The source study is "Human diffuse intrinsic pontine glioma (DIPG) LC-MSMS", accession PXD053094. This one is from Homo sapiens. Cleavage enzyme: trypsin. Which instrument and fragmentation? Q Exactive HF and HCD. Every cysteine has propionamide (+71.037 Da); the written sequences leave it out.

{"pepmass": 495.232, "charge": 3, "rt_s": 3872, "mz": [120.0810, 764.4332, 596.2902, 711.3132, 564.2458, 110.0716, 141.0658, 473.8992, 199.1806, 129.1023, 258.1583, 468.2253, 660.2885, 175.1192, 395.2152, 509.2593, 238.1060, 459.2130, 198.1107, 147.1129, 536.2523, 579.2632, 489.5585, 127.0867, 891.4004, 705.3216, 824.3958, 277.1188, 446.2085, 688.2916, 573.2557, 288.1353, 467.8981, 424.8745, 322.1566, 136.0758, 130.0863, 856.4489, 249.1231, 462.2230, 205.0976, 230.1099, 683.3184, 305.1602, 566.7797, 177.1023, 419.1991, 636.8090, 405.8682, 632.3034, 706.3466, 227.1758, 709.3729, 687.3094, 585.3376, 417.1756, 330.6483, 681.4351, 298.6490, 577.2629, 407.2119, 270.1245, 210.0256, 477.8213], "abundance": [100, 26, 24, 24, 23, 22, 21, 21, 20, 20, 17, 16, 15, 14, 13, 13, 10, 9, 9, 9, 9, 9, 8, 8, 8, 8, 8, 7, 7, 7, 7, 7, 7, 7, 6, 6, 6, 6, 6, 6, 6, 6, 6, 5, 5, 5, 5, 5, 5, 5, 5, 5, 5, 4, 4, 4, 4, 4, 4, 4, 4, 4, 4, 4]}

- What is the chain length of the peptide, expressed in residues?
  13 amino acid residues.

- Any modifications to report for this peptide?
  The answer is no.

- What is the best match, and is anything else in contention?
  SLDEQDSLGACFK
Assignment confidence: almost certain

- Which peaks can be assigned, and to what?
  120.0810: immonium F, 129.1023: y1-H2O, 130.0863: y1-NH3, 147.1129: y1, 298.6490: y5++, 468.2253: y3, 489.5585: p-NH3+++, 573.2557: b5, 579.2632: y5-NH3, 596.2902: y5, 660.2885: a6, 688.2916: b6, 709.3729: y6

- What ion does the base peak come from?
  That peak, m/z 120.0810, is immonium F: the immonium ion of phenylalanine.

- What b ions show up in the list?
  b5 and b6.

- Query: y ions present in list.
  y1, y3, y5 and y6.

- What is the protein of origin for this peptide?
  Histone lysine demethylase PHF8 (PHF8, Q9UPP1), residues 834 to 846.